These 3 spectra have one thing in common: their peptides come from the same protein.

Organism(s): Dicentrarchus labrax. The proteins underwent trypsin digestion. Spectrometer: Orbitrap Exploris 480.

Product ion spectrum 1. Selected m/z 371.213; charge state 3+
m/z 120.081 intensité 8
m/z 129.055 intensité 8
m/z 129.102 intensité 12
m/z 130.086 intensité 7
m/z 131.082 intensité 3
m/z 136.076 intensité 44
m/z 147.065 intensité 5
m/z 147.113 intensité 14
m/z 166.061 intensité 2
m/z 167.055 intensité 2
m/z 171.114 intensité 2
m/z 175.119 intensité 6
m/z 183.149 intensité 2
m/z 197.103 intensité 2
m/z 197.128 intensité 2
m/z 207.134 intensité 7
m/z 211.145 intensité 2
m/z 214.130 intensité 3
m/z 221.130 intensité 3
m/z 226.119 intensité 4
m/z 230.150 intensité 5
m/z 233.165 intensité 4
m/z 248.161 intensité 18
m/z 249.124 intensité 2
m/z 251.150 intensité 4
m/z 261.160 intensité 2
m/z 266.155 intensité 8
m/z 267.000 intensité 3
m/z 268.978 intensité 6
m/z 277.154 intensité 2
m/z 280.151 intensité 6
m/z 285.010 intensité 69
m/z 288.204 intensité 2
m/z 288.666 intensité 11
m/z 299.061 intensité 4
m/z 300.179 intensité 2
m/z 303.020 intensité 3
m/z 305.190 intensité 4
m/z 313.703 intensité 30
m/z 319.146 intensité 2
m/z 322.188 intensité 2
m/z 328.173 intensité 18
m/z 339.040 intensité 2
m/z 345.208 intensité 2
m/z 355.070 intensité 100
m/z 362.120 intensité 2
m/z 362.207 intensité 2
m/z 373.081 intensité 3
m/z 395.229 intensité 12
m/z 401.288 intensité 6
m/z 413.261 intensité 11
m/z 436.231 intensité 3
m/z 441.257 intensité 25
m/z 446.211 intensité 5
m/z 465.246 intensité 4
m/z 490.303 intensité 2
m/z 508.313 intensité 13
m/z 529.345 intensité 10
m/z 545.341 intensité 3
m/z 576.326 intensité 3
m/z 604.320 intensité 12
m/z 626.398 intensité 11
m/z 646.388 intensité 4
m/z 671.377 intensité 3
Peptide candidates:
- GRNLYLFTK: almost certain, 99%
Annotated peaks: y1+ = 147.113, y2+ = 248.161, y3+ = 395.229, y4+ = 508.313, y5+ = 671.377, b2+ = 214.130, b3+ = 328.173, b4+ = 441.257, b4++ = 221.130, b5+ = 604.320, y1-H2O+ = 129.102, y1-NH3+ = 130.086, y2-H2O+ = 230.150, y4-H2O+ = 490.303, b2-NH3+ = 197.103, a3+ = 300.179, a4+ = 413.261, a5+ = 576.326, int(LFT) = 362.207, immonium F = 120.081, immonium Y = 136.076

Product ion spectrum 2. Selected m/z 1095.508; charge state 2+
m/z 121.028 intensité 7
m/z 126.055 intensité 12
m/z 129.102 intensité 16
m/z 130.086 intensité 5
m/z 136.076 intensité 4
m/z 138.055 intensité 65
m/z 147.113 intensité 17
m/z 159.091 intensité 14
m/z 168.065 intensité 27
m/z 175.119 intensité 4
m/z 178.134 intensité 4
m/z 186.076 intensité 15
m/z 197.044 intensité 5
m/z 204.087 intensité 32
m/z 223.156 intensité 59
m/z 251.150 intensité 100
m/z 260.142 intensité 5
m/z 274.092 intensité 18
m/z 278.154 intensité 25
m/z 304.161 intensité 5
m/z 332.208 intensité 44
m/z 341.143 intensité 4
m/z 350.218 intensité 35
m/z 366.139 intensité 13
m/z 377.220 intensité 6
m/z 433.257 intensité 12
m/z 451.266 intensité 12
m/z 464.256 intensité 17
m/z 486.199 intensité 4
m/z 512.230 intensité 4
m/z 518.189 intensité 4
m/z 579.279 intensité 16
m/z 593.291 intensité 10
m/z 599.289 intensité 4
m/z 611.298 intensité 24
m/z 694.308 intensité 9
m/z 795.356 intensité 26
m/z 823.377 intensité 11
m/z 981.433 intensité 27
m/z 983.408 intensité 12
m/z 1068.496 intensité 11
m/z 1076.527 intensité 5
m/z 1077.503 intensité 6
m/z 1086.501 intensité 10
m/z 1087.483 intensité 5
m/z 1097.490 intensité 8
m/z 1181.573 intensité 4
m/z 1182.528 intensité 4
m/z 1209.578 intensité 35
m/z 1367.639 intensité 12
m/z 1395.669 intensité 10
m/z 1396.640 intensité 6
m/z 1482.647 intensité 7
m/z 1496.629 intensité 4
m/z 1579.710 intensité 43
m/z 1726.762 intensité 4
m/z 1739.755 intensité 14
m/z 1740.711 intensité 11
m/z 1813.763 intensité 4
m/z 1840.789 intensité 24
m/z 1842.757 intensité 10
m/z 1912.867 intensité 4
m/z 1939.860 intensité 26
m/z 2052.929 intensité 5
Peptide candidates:
- HLVTC(+57.02)PDC(+57.02)LLWTDDSVMK: almost certain, 99%
Annotated peaks: y1+ = 147.113, y2+ = 278.154, y3+ = 377.220, y4+ = 464.256, y5+ = 579.279, y6+ = 694.308, y7+ = 795.356, y8+ = 981.433, y11+ = 1367.639, y12+ = 1482.647, y13+ = 1579.710, y14+ = 1739.755, y15+ = 1840.789, y16+ = 1939.860, y17+ = 2052.929, b2+ = 251.150, b3+ = 350.218, b4+ = 451.266, b5+ = 611.298, b7+ = 823.377, b8+ = 983.408, b10+ = 1209.578, b11+ = 1395.669, b14+ = 1726.762, b16+ = 1912.867, y1-H2O+ = 129.102, y1-NH3+ = 130.086, y2-H2O+ = 260.142, y9-NH3+ = 1077.503, b3-H2O+ = 332.208, b4-H2O+ = 433.257, b5-H2O+ = 593.291, a2+ = 223.156, a10+ = 1181.573, precursor-H2O++ = 1086.501, int(PDC(+57.02)L) = 486.199, int(WTDD) = 518.189, int(PDC(+57.02)LL) = 599.289, immonium W = 159.091

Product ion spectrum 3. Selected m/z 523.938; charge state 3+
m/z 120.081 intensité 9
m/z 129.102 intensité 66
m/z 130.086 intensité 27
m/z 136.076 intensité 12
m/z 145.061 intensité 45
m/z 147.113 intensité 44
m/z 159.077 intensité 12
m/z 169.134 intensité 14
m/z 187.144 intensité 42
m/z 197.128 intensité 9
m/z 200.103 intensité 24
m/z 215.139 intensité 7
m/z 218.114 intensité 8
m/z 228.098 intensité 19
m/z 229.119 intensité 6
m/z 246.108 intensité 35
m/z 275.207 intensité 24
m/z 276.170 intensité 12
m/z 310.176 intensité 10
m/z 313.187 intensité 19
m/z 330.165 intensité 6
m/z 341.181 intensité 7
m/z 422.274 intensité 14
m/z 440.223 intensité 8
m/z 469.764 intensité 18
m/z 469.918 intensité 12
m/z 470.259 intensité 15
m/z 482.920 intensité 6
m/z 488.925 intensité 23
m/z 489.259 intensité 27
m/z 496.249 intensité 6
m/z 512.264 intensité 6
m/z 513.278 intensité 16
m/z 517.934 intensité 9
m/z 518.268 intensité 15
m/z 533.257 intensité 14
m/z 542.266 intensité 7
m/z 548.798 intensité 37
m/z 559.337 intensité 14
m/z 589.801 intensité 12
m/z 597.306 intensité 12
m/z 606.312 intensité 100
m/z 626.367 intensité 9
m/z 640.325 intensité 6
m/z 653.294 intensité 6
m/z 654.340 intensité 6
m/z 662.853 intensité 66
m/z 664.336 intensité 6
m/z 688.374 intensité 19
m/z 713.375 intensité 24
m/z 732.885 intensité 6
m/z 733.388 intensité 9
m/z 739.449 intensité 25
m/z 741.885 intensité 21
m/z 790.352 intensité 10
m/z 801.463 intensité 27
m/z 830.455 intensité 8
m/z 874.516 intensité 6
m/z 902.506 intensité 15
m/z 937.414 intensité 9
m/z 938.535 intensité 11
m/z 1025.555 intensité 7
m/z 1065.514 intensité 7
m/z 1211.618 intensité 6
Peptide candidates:
- SGTLDASHLEHFKK: almost certain, 99%
Annotated peaks: y1+ = 147.113, y2+ = 275.207, y3+ = 422.274, y4+ = 559.337, y5+ = 688.374, y6+ = 801.463, y7++ = 469.764, y8+ = 1025.555, y8++ = 513.278, y9++ = 548.798, y10+ = 1211.618, y10++ = 606.312, y11++ = 662.853, y12++ = 713.375, y13++ = 741.885, b2+ = 145.061, b3+ = 246.108, y1-H2O+ = 129.102, y1-NH3+ = 130.086, y10-H2O++ = 597.306, y11-NH3++ = 654.340, y13-H2O++ = 732.885, b3-H2O+ = 228.098, b4-H2O+ = 341.181, a3+ = 218.114, precursor-H2O+++ = 517.934, precursor-NH3+++ = 518.268, int(GT) = 159.077, int(TL-CO) = 187.144, int(TL-H2O) = 197.128, int(TL) = 215.139, int(LD) = 229.119, int(FK) = 276.170, int(TLD) = 330.165, immonium F = 120.081, y13-H2O++ 13C = 733.388

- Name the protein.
  Apolipoprotein M (A0A8P4KDX2).

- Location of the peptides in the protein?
  HLVTCPDCLLWTDDSVMK (105-122), GRNLYLFTK (131-139), SGTLDASHLEHFKK (140-153).

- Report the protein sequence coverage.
  41/184 residues (22%).